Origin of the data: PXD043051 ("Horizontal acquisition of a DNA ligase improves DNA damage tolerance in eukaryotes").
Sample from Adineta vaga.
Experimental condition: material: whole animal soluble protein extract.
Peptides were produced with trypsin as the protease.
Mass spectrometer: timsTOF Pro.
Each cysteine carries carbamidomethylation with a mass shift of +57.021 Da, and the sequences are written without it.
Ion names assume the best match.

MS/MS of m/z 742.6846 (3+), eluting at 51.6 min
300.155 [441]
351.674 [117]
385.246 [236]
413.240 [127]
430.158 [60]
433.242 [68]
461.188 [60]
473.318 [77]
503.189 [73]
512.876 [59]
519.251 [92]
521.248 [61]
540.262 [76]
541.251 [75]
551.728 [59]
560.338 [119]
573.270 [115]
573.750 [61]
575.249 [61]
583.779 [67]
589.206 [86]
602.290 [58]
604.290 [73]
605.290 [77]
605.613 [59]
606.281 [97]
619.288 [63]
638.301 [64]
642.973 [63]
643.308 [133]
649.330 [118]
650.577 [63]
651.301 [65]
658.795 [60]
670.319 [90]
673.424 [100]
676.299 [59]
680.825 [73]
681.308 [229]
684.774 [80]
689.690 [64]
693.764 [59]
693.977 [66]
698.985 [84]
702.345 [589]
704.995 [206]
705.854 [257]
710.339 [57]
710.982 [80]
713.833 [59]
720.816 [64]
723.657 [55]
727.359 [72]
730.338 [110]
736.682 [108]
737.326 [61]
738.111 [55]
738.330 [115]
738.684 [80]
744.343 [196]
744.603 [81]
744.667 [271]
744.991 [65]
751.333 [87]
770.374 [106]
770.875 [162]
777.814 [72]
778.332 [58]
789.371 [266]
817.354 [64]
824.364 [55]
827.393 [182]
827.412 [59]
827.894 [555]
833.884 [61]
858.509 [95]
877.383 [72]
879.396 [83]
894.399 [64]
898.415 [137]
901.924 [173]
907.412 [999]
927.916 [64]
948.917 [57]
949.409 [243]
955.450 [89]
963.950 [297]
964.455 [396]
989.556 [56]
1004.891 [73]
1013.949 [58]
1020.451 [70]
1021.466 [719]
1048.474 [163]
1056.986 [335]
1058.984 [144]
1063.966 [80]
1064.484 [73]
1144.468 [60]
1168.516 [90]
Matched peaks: y5 560.338; y6 673.424; y8 858.509; y13++ 705.854; y14++ 770.374; y15++ 827.393; y16++ 907.412; y17++ 963.950; y17+++ 642.973; y18++ 1021.466; y18+++ 681.308; y19++ 1056.986; y19+++ 704.995; b3 300.155; b4 413.240; b5 573.270; b12++ 684.774; b16++ 877.383; y16-H2O++ 898.415; y17-NH3++ 955.450; y19-NH3++ 1048.474; a4 385.246; p-H2O+++ 736.682; int DICN 503.189; y17+++ 13C 643.308; y14++ 13C 770.875; y17++ 13C 964.455
Likeliest peptide: LADICNENGDHENALSNVLK, probability 99%
Chemical formula: C91H148N28O35S
Theoretical neutral mass: 2225.0383 Da
Mass error: -2.8 ppm
Precursor neutral mass: 2225.032 Da
Residues the ladder does not order: N8-E12, N13-A14, N17-K20